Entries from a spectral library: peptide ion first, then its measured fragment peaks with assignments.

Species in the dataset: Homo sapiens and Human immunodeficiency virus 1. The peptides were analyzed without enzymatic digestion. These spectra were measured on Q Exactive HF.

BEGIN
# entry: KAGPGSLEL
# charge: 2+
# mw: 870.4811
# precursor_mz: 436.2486
m_z:70.065; h:9; ion:imm P
m_z:72.081; h:24
m_z:74.060; h:2
m_z:79.021; h:3
m_z:83.049; h:6
m_z:84.081; h:12; ion:imm K-17
m_z:85.028; h:2
m_z:86.097; h:100; ion:imm L/I
m_z:101.071; h:1
m_z:102.055; h:24; ion:imm E
m_z:104.071; h:10
m_z:110.071; h:5
m_z:111.044; h:7
m_z:115.087; h:3
m_z:120.081; h:10
m_z:122.081; h:8
m_z:127.039; h:2
m_z:129.102; h:14
m_z:132.102; h:63; ion:y1
m_z:136.076; h:5
m_z:143.082; h:2
m_z:143.118; h:7
m_z:146.081; h:5
m_z:166.086; h:2
m_z:167.081; h:12
m_z:171.065; h:2
m_z:171.113; h:11
m_z:173.128; h:2; ion:internal SL-28
m_z:188.092; h:3
m_z:189.123; h:3
m_z:197.128; h:10
m_z:200.139; h:2; ion:b2
m_z:201.123; h:1; ion:internal SL
m_z:206.102; h:19
m_z:213.725; h:2
m_z:225.123; h:2
m_z:243.134; h:36; ion:y2-18
m_z:257.124; h:2
m_z:259.092; h:2
m_z:261.144; h:2; ion:y2
m_z:281.947; h:1
m_z:283.140; h:1; ion:internal AGPG
m_z:298.128; h:3
m_z:311.146; h:2
m_z:316.139; h:1
m_z:323.146; h:2
m_z:323.909; h:4
m_z:355.197; h:2; ion:internal PGSL
m_z:394.208; h:2; ion:b5-17
m_z:408.235; h:2
m_z:412.219; h:2
m_z:418.244; h:2
m_z:427.229; h:2
m_z:465.245; h:2
m_z:479.274; h:2
m_z:480.256; h:7; ion:b6-18
m_z:484.239; h:1; ion:internal PGSLE
m_z:498.267; h:13; ion:b6
m_z:561.314; h:2
m_z:565.345; h:2
m_z:583.356; h:2; ion:a7
m_z:593.340; h:5; ion:b7-18
m_z:611.350; h:14; ion:b7
m_z:740.393; h:8; ion:b8
END
Match probability: 99%

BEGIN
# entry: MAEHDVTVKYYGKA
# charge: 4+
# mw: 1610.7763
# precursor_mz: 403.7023
m_z:120.081; h:11
m_z:122.081; h:19
m_z:129.102; h:100
m_z:130.068; h:5
m_z:136.076; h:40; ion:imm Y
m_z:155.082; h:4
m_z:164.092; h:6
m_z:165.055; h:4
m_z:173.092; h:10
m_z:173.129; h:8
m_z:175.090; h:6; ion:a2
m_z:182.081; h:7
m_z:186.124; h:16
m_z:187.108; h:5
m_z:201.123; h:5; ion:y2-17
m_z:203.111; h:6
m_z:218.150; h:7; ion:y2
m_z:230.961; h:13
m_z:241.072; h:68
m_z:245.931; h:9
m_z:253.093; h:10
m_z:264.944; h:23
m_z:265.143; h:7
m_z:275.171; h:14; ion:y3
m_z:299.139; h:9
m_z:304.886; h:5
m_z:311.146; h:5
m_z:323.909; h:45
m_z:324.947; h:68
m_z:338.146; h:4; ion:internal AEH
m_z:341.919; h:5
m_z:344.135; h:4
m_z:349.187; h:4; ion:internal YGK
m_z:386.217; h:8
m_z:435.198; h:5
m_z:438.234; h:17; ion:y4
m_z:453.173; h:9; ion:internal AEHD
m_z:492.859; h:10
m_z:512.250; h:6; ion:internal KYYG
m_z:536.210; h:8
m_z:552.241; h:6
m_z:563.276; h:5
m_z:601.298; h:20; ion:y5
m_z:607.282; h:5
m_z:635.278; h:13
m_z:640.345; h:7
m_z:640.835; h:6; ion:y11^2
m_z:650.801; h:68
m_z:653.288; h:6
m_z:686.823; h:7
m_z:694.435; h:6
m_z:729.392; h:16; ion:y6
m_z:734.346; h:7
m_z:752.356; h:5
m_z:854.483; h:6
m_z:929.509; h:8; ion:y8
m_z:1143.607; h:5; ion:y10
m_z:1191.616; h:5
m_z:1206.767; h:16
m_z:1280.661; h:10; ion:y11
m_z:1391.695; h:7; ion:y12-18
m_z:1409.706; h:7; ion:y12
m_z:1480.746; h:12; ion:y13
m_z:1563.776; h:5
END
Match probability: 99%

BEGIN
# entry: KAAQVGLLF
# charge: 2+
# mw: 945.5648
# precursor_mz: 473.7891
m_z:70.065; h:3
m_z:72.081; h:20; ion:imm V
m_z:74.060; h:2
m_z:84.044; h:3; ion:imm Q-17
m_z:84.081; h:12; ion:imm K-17
m_z:86.096; h:100; ion:imm L/I
m_z:101.071; h:4; ion:imm Q
m_z:104.071; h:1
m_z:120.081; h:43; ion:imm F
m_z:129.102; h:5
m_z:143.118; h:2; ion:internal GL-28
m_z:166.086; h:65; ion:y1
m_z:171.113; h:3; ion:internal GL
m_z:173.129; h:1
m_z:197.165; h:1
m_z:200.103; h:1; ion:internal AQ
m_z:200.140; h:2; ion:b2
m_z:227.175; h:1; ion:internal LL
m_z:228.134; h:2; ion:internal QV
m_z:235.108; h:1
m_z:242.150; h:3
m_z:270.181; h:2; ion:internal VGL
m_z:271.140; h:2; ion:internal AAQ
m_z:271.177; h:1; ion:b3
m_z:279.171; h:20; ion:y2
m_z:284.197; h:2; ion:internal GLL
m_z:299.172; h:1; ion:internal AQV
m_z:370.209; h:1; ion:internal AAQV
m_z:381.213; h:1
m_z:382.209; h:1; ion:b4-17
m_z:383.265; h:1; ion:internal VGLL
m_z:399.235; h:2; ion:b4
m_z:452.251; h:2
m_z:469.277; h:3
m_z:481.278; h:2; ion:b5-17
m_z:498.304; h:4; ion:b5
m_z:509.302; h:1
m_z:512.319; h:1
m_z:538.298; h:1; ion:b6-17
m_z:540.314; h:1
m_z:555.325; h:19; ion:b6
m_z:582.362; h:1
m_z:593.312; h:2
m_z:640.414; h:4; ion:a7
m_z:650.398; h:2; ion:b7-18
m_z:651.382; h:4; ion:b7-17
m_z:668.409; h:34; ion:b7
m_z:673.367; h:2
m_z:702.360; h:1
m_z:753.499; h:2; ion:a8
m_z:764.462; h:2; ion:b8-17
m_z:781.493; h:9; ion:b8
m_z:848.426; h:2
m_z:855.457; h:1
m_z:939.609; h:2
END
Match probability: 99%

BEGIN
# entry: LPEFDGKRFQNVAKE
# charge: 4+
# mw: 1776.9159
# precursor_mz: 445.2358
m_z:123.117; h:5
m_z:129.102; h:99
m_z:130.050; h:11; ion:y1-18
m_z:132.102; h:15
m_z:136.076; h:9
m_z:148.061; h:24; ion:y1
m_z:159.113; h:6
m_z:173.128; h:7
m_z:183.149; h:6; ion:a2
m_z:187.144; h:8
m_z:199.108; h:36
m_z:200.139; h:17
m_z:201.123; h:5
m_z:202.108; h:35
m_z:219.134; h:24
m_z:227.103; h:35
m_z:229.155; h:18
m_z:259.129; h:5; ion:y2-17
m_z:276.155; h:23; ion:y2
m_z:347.193; h:18; ion:y3
m_z:371.229; h:6
m_z:374.171; h:8; ion:internal PEF
m_z:409.292; h:16
m_z:427.244; h:10
m_z:427.303; h:42
m_z:489.198; h:27; ion:internal PEFD
m_z:555.952; h:7
m_z:560.304; h:6; ion:y5
m_z:567.364; h:8
m_z:574.320; h:8
m_z:602.281; h:5; ion:b5
m_z:617.263; h:24
m_z:645.837; h:5
m_z:646.313; h:7
m_z:673.388; h:15
m_z:760.422; h:6
m_z:799.403; h:7
m_z:802.470; h:7
m_z:810.372; h:10
m_z:845.409; h:68
m_z:873.506; h:8
m_z:901.500; h:13
m_z:1016.529; h:7
m_z:1047.605; h:5
m_z:1092.559; h:9
m_z:1159.620; h:9; ion:y10-17
m_z:1163.596; h:24
m_z:1176.649; h:60; ion:y10
m_z:1219.585; h:14
m_z:1290.658; h:10
m_z:1291.688; h:22
m_z:1292.636; h:9
m_z:1318.654; h:13
m_z:1361.693; h:13
m_z:1389.689; h:27
m_z:1402.710; h:5
m_z:1420.726; h:16; ion:y12-18
m_z:1438.743; h:70; ion:y12
m_z:1517.788; h:10
m_z:1535.797; h:13
m_z:1549.771; h:21; ion:y13-18
m_z:1567.787; h:46; ion:y13
m_z:1647.820; h:9; ion:y14-17
m_z:1664.839; h:100; ion:y14
END
Match probability: 99%

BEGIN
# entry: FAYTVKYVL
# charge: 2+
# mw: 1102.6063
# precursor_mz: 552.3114
m_z:84.044; h:2
m_z:84.081; h:16; ion:imm K-17
m_z:86.097; h:35; ion:imm L/I
m_z:110.071; h:3
m_z:120.081; h:100; ion:imm F
m_z:129.102; h:31
m_z:131.070; h:3
m_z:132.102; h:24; ion:y1
m_z:136.076; h:56; ion:imm Y
m_z:166.087; h:7
m_z:171.149; h:3
m_z:183.149; h:3
m_z:191.118; h:62; ion:a2
m_z:207.113; h:5
m_z:219.113; h:40; ion:b2
m_z:228.171; h:10; ion:internal VK
m_z:231.170; h:4; ion:y2
m_z:235.144; h:4; ion:internal YV-28
m_z:237.124; h:6; ion:internal YT-28
m_z:247.108; h:5; ion:internal YT-18
m_z:247.144; h:2
m_z:263.139; h:5; ion:internal YV
m_z:265.119; h:6; ion:internal YT
m_z:318.145; h:2
m_z:329.219; h:3; ion:internal TVK
m_z:346.176; h:8
m_z:382.176; h:4; ion:b3
m_z:391.234; h:9; ion:internal VKY
m_z:401.219; h:2
m_z:417.214; h:4
m_z:419.229; h:5
m_z:428.287; h:2
m_z:465.213; h:4; ion:b4-18
m_z:474.271; h:3
m_z:483.224; h:2; ion:b4
m_z:490.303; h:3; ion:internal VKYV
m_z:492.282; h:13; ion:internal YTVK
m_z:522.329; h:13; ion:y4
m_z:564.282; h:4; ion:b5-18
m_z:582.293; h:3; ion:b5
m_z:591.351; h:9
m_z:621.398; h:9; ion:y5
m_z:637.334; h:7
m_z:655.345; h:14
m_z:673.302; h:4
m_z:722.445; h:8; ion:y6
m_z:726.382; h:3
m_z:726.418; h:7
m_z:736.403; h:3
m_z:754.414; h:13
m_z:795.346; h:10
m_z:823.341; h:14
m_z:825.452; h:3
m_z:841.352; h:13
m_z:845.453; h:3; ion:a7
m_z:855.441; h:3; ion:b7-18
m_z:867.499; h:3; ion:y7-18
m_z:873.452; h:9; ion:b7
m_z:885.508; h:6; ion:y7
m_z:894.415; h:15
m_z:903.464; h:3
m_z:940.420; h:24
m_z:944.525; h:2
m_z:1103.484; h:25
END
Match probability: 99%